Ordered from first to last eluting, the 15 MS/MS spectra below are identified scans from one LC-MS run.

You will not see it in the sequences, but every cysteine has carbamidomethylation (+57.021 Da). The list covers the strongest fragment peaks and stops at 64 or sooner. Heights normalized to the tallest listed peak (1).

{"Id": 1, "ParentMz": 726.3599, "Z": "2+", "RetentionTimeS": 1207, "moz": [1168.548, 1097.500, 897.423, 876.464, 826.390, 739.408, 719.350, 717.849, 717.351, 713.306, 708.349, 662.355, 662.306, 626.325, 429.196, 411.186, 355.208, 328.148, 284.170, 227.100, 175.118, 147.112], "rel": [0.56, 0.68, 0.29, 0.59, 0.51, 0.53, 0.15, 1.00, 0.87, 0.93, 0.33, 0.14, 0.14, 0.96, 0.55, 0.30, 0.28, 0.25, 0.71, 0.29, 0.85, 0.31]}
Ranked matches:
1) [+42.0106]-TTTTEHIAAEAHK | 0.99
Matched peaks:
- 147.112: y1+
- 227.100: b2-H2O+
- 284.170: y2+
- 328.148: b3-H2O+
- 355.208: y3+
- 429.196: b4-H2O+
- 626.325: y6+
- 713.306: b6+
- 717.351: precursor-H2O++
- 717.849: precursor-NH3++
- 739.408: y7+
- 826.390: b7+
- 876.464: y8+
- 897.423: b8+
- 1097.500: b10+
- 1168.548: b11+

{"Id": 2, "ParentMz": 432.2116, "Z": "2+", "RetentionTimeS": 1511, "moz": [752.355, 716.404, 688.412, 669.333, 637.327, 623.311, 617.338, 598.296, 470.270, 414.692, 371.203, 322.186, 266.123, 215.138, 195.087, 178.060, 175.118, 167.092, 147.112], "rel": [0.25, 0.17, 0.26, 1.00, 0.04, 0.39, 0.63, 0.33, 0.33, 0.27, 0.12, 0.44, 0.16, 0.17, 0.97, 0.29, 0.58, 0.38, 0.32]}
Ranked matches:
1) GHAFEFR | 0.95
Matched peaks:
- 167.092: a2+
- 175.118: y1+
- 195.087: b2+
- 266.123: b3+
- 322.186: y2+
- 598.296: y4+
- 669.333: y5+

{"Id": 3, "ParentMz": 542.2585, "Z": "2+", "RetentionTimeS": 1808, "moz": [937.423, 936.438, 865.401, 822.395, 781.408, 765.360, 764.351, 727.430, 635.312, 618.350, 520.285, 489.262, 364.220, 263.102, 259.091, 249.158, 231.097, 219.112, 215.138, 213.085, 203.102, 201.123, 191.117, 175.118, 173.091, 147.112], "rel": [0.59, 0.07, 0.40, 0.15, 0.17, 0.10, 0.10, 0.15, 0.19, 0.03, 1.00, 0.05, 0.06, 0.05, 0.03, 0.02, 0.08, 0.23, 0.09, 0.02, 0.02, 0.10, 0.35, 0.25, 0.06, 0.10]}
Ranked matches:
1) FATEDPTFR | 0.99
Matched peaks:
- 173.091: internal AT
- 175.118: y1+
- 191.117: a2+
- 203.102: internal TE-CO
- 213.085: internal DP
- 219.112: b2+
- 231.097: internal TE
- 520.285: y4+
- 635.312: y5+
- 764.351: y6+
- 865.401: y7+
- 936.438: y8+

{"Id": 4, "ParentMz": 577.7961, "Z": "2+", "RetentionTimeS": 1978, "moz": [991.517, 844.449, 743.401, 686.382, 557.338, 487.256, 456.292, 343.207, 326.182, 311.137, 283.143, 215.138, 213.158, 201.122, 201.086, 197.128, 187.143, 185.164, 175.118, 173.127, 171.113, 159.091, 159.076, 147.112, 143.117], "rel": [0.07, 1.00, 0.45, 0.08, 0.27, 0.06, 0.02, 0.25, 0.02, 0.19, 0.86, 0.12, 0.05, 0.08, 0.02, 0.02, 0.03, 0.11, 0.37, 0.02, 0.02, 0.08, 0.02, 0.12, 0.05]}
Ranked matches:
1) YFTGETLPAR | 0.99
Matched peaks:
- 159.076: internal TG
- 175.118: y1+
- 187.143: internal TL-CO
- 197.128: internal TL-H2O
- 215.138: internal TL
- 283.143: a2+
- 311.137: b2+
- 326.182: y3-NH3+
- 343.207: y3+
- 456.292: y4+
- 487.256: y9-H2O++
- 557.338: y5+
- 686.382: y6+
- 743.401: y7+
- 844.449: y8+
- 991.517: y9+

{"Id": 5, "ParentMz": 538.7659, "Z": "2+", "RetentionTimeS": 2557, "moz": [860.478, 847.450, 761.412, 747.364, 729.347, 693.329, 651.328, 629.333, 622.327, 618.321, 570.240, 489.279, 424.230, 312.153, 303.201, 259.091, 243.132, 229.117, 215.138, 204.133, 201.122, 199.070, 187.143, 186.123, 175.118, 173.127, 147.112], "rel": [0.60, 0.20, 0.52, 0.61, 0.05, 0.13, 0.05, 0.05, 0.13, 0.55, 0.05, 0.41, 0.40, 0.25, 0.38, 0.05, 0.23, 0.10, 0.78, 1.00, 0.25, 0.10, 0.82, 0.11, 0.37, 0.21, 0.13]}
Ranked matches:
1) ESLEEWVGK | 0.99
Matched peaks:
- 147.112: y1+
- 173.127: internal SL-CO
- 186.123: y2-H2O+
- 199.070: b2-H2O+
- 201.122: internal SL
- 204.133: y2+
- 215.138: internal LE-CO
- 243.132: internal LE
- 259.091: internal EE
- 303.201: y3+
- 312.153: b3-H2O+
- 489.279: y4+
- 570.240: b5-H2O+
- 618.321: y5+
- 729.347: y6-H2O+
- 747.364: y6+

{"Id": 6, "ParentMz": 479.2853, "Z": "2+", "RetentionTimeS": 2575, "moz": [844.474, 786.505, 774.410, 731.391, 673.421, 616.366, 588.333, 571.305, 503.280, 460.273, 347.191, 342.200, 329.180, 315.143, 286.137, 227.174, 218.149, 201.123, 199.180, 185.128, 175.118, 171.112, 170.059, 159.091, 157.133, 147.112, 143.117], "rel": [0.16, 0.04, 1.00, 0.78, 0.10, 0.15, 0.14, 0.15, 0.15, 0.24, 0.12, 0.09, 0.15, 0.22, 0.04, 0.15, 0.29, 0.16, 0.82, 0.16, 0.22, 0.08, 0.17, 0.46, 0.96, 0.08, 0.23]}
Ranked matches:
1) LLDLGVEAK | 0.99
Matched peaks:
- 143.117: internal LG-CO
- 147.112: y1+
- 171.112: internal LG
- 199.180: a2+
- 201.123: y2-NH3+
- 218.149: y2+
- 227.174: b2+
- 286.137: internal DLG
- 329.180: y3-H2O+
- 342.200: b3+
- 347.191: y3+
- 503.280: y5+
- 616.366: y6+
- 731.391: y7+
- 844.474: y8+

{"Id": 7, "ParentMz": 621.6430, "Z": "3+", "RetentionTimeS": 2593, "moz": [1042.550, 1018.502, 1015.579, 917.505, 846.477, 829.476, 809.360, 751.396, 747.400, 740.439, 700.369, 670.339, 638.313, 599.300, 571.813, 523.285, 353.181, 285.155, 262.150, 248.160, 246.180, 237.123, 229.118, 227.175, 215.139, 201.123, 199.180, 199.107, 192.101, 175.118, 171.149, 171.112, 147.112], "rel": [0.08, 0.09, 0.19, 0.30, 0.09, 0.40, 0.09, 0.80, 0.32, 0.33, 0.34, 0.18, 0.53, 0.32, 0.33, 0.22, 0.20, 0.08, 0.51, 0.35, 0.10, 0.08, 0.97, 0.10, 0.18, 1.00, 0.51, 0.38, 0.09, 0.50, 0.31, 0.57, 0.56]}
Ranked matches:
1) PTATVEAANEQLDNYVK | 0.99
Matched peaks:
- 147.112: y1+
- 171.112: a2+
- 199.107: b2+
- 246.180: y2+
- 262.150: y4++
- 353.181: b4-H2O+
- 523.285: y4+
- 599.300: b6+
- 638.313: y5+
- 670.339: b7+
- 751.396: y6+

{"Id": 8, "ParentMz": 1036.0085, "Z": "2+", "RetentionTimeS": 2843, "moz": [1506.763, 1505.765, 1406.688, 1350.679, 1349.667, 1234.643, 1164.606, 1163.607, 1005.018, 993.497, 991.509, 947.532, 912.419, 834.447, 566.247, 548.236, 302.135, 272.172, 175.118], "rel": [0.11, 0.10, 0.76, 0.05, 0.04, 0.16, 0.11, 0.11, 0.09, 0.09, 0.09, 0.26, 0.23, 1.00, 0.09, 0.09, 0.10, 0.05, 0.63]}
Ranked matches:
1) YTTEAVGDATDIPTGQLYR | 0.90
Matched peaks:
- 175.118: y1+
- 302.135: internal TEA
- 548.236: b5-H2O+
- 566.247: b5+
- 834.447: y7+
- 947.532: y8+
- 1163.607: y10+
- 1164.606: y10+ iso1
- 1234.643: y11+
- 1349.667: y12+
- 1350.679: y12+ iso1
- 1406.688: y13+
- 1505.765: y14+
- 1506.763: y14+ iso1

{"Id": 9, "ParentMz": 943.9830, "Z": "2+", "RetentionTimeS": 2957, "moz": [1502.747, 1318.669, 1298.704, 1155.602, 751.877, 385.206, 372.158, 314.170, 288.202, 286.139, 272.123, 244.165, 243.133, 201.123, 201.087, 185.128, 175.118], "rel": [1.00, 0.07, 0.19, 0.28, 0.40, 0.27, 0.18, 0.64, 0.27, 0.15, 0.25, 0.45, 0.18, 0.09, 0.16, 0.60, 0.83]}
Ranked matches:
1) IAEAPSYGQSVLTYYPK | 0.90
Matched peaks:
- 185.128: b2+
- 201.087: internal AE
- 244.165: y2+
- 272.123: internal AEA
- 314.170: b3+
- 385.206: b4+
- 751.877: y13++
- 1155.602: y10+
- 1318.669: y11+
- 1502.747: y13+

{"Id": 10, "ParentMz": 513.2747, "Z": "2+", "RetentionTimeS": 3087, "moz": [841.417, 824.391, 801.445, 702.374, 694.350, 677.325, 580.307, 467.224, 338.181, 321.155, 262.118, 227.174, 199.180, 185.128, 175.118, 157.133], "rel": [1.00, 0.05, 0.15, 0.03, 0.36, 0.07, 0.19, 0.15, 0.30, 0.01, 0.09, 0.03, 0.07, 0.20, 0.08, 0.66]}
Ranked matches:
1) ALFNLEYR | 0.99
Matched peaks:
- 157.133: a2+
- 175.118: y1+
- 185.128: b2+
- 262.118: internal FN
- 321.155: y2-NH3+
- 338.181: y2+
- 467.224: y3+
- 580.307: y4+
- 677.325: y5-NH3+
- 694.350: y5+
- 824.391: y6-NH3+
- 841.417: y6+

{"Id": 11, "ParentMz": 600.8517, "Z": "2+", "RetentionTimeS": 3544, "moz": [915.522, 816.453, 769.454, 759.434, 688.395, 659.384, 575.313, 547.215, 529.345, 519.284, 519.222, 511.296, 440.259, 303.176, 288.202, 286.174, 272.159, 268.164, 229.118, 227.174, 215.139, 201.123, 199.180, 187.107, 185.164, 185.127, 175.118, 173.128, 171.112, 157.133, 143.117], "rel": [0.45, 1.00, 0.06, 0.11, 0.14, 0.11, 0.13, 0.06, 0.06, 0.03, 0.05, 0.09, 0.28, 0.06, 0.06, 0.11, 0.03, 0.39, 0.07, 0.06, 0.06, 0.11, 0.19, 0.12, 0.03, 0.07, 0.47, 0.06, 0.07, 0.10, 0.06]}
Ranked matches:
1) VSVVGALTGLER | 0.99
Matched peaks:
- 143.117: internal GL-CO
- 157.133: internal AL-CO
- 171.112: internal GL
- 175.118: y1+
- 185.127: internal AL
- 187.107: b2+
- 215.139: internal LT
- 268.164: b3-H2O+
- 272.159: internal LTG
- 286.174: b3+
- 575.313: y5+
- 688.395: y6+
- 759.434: y7+
- 816.453: y8+
- 915.522: y9+

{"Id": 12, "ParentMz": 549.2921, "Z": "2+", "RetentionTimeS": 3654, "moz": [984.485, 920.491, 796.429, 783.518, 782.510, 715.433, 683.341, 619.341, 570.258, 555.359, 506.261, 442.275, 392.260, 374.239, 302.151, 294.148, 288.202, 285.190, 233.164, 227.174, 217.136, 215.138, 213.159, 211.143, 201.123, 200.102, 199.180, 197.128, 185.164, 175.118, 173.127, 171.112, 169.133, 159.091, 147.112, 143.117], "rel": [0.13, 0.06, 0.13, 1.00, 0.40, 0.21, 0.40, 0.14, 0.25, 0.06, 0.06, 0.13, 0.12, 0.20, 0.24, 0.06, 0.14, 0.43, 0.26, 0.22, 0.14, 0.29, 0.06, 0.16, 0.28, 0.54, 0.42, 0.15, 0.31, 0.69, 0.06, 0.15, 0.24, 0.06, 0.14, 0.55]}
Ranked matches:
1) LGMILFEM[+15.9949]K | 0.99
Matched peaks:
- 143.117: a2+
- 147.112: y1+
- 171.112: b2+
- 294.148: y2+
- 302.151: b3+
- 506.261: y4-CH4SO+
- 570.258: y4+
- 619.341: y5-CH4SO+
- 683.341: y5+
- 796.429: y6+
- 920.491: y8-CH4SO+
- 984.485: y8+

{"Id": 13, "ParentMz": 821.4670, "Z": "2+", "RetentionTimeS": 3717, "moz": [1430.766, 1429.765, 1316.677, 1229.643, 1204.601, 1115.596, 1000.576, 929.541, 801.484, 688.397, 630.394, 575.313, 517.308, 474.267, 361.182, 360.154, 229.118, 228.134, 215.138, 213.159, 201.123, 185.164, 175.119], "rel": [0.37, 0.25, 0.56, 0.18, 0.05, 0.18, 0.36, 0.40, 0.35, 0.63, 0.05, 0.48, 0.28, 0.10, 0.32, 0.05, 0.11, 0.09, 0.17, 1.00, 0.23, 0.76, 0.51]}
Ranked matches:
1) LVLSNDAQILTLGER | 0.99
Matched peaks:
- 175.119: y1+
- 185.164: a2+
- 201.123: internal LS
- 213.159: b2+
- 215.138: internal LT
- 361.182: y3+
- 474.267: y4+
- 575.313: y5+
- 688.397: y6+
- 801.484: y7+
- 929.541: y8+
- 1000.576: y9+
- 1115.596: y10+
- 1229.643: y11+
- 1316.677: y12+
- 1429.765: y13+
- 1430.766: y13+ iso1

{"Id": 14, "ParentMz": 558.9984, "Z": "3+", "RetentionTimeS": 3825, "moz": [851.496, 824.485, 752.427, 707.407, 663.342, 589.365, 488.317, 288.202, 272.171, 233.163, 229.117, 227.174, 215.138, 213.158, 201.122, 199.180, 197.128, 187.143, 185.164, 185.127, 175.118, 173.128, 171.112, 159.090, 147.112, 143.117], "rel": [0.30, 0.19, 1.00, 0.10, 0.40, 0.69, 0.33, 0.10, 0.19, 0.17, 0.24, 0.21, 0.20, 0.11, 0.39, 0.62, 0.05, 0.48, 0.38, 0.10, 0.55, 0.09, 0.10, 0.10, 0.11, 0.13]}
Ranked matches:
1) EKGIVPTVVYTSLLR | 0.90
Matched peaks:
- 143.117: internal GI-CO
- 171.112: internal GI
- 173.128: internal TV-CO
- 175.118: y1+
- 185.164: internal IV-CO
- 197.128: internal VP
- 199.180: internal LL-CO
- 201.122: internal TV
- 213.158: internal IV
- 227.174: internal LL
- 288.202: y2+
- 488.317: y4+
- 589.365: y5+
- 707.407: b7-H2O+
- 752.427: y6+
- 824.485: b8+
- 851.496: y7+

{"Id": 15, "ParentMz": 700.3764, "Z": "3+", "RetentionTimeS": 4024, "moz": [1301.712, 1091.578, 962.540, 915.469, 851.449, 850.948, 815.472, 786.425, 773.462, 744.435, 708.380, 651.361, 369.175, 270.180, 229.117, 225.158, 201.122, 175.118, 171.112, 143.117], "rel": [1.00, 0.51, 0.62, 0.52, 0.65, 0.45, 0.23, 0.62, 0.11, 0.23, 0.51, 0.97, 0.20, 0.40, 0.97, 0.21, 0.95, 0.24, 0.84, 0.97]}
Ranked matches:
1) GLVEEGVNPLEFAAEQLRK | 0.99
Matched peaks:
- 143.117: a2+
- 171.112: b2+
- 201.122: internal VE-CO
- 229.117: internal VE
- 270.180: b3+
- 651.361: y11++
- 708.380: y12++
- 744.435: y6+
- 786.425: y14++
- 815.472: y7+
- 850.948: y15++
- 851.449: y15++ iso1
- 915.469: y16++
- 962.540: y8+
- 1091.578: y9+
- 1301.712: y11+

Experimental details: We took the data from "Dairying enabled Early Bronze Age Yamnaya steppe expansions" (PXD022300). Ancient dental calculus from individuals of the western Eurasian steppe, from the Eneolithic to the Late Bronze Age, was analysed by shotgun palaeoproteomics. The aim was to detect dietary milk proteins and their animal source, and to test whether dairying began at the start of the Early Bronze Age. Each run is one individual's calculus extract. Recorded for this sample: organism: Homo sapiens; material: dental calculus (ancient). The digesting enzyme was trypsin. For these measurements the instrument was Q Exactive HF.